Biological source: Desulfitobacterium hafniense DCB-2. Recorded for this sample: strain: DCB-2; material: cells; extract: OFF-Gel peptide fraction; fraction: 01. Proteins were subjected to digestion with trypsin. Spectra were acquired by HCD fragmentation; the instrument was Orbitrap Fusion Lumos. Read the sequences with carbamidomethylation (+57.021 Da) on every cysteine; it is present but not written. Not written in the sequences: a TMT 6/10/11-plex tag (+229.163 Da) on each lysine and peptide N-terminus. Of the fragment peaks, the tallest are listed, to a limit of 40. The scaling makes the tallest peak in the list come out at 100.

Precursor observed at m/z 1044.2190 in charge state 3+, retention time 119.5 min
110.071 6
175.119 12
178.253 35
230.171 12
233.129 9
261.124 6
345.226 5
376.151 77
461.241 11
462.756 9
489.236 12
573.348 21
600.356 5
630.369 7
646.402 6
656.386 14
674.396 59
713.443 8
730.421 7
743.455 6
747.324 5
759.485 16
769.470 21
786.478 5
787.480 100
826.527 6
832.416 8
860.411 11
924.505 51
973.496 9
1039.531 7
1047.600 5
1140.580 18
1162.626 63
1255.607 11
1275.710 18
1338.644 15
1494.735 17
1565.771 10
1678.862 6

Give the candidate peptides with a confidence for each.
TIETIPYDIILAGVM[Oxidation]DTDHGSAQVAVR
Probability: 99%

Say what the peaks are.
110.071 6 immonium H
175.119 12 y(1)
178.253 35 ?
230.171 12 whole tag
233.129 9 PY-CO internal
261.124 6 PY internal
345.226 5 y(3)
376.151 77 PYD internal
461.241 11 ?
462.756 9 y(9)++
489.236 12 IPYD internal
573.348 21 b(3)
600.356 5 ?
630.369 7 ?
646.402 6 a(4)
656.386 14 b(4)-H2O
674.396 59 b(4)
713.443 8 ?
730.421 7 y(7)
743.455 6 ?
747.324 5 ?
759.485 16 a(5)
769.470 21 b(5)-H2O
786.478 5 ?
787.480 100 b(5)
826.527 6 ?
832.416 8 ?
860.411 11 ?
924.505 51 y(9)
973.496 9 ?
1039.531 7 y(10)
1047.600 5 b(7)
1140.580 18 y(11)
1162.626 63 b(8)
1255.607 11 y(12)
1275.710 18 b(9)
1338.644 15 y(13)-CH4SO
1494.735 17 y(15)-CH4SO
1565.771 10 y(16)-CH4SO
1678.862 6 y(17)-CH4SO